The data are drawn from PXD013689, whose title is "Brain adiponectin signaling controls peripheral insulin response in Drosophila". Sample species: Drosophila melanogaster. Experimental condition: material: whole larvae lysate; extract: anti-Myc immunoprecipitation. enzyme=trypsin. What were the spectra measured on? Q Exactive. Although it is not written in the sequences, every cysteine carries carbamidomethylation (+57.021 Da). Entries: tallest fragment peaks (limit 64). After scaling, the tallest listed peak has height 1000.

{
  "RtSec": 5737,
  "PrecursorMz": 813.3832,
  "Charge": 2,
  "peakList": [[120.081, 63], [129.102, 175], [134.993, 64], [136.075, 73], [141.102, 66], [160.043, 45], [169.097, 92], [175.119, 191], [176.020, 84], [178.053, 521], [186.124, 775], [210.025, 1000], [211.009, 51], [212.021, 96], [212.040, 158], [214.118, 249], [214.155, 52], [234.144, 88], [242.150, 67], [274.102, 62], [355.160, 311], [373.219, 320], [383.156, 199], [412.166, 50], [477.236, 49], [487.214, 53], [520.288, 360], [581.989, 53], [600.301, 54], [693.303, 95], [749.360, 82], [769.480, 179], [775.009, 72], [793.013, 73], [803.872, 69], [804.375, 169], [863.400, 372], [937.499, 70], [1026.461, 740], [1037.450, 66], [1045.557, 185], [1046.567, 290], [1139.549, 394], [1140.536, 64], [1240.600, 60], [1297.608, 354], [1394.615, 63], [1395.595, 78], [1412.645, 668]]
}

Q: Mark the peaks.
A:
| m/z | ion |
|---|---|
| 175.12 | y1 +R |
| 373.22 | y3 +PT |
| 520.29 | y4 +F |
| 749.36 | y6 +ND |
| 863.40 | y7 +N |
| 1026.46 | y8 +Y |
| 1139.55 | y9 +L |
| 1240.60 | y10 +T |
| 1297.61 | y11 +G |
| 1412.65 | y12 +D |
| 214.12 | b2 +NV |
| 487.21 | b5 +DGT |
| 600.30 | b6 +L |
| 186.12 | a2 |
| 804.38 | p-H2O++ |
| 274.10 | internal-DGT |
| 120.08 | Imm-F |
| 136.08 | Imm-Y |

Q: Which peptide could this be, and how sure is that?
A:
  NVDGTLYNNDFPTR (prob. 0.99)

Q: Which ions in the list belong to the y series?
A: y1, y3, y4, y6, y7, y8, y9, y10, y11 and y12.

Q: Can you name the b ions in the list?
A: b2, b5 and b6.

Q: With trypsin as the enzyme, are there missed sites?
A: Zero missed sites.

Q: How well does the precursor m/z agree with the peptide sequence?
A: Error +2.3 ppm vs. calculated m/z 813.3814.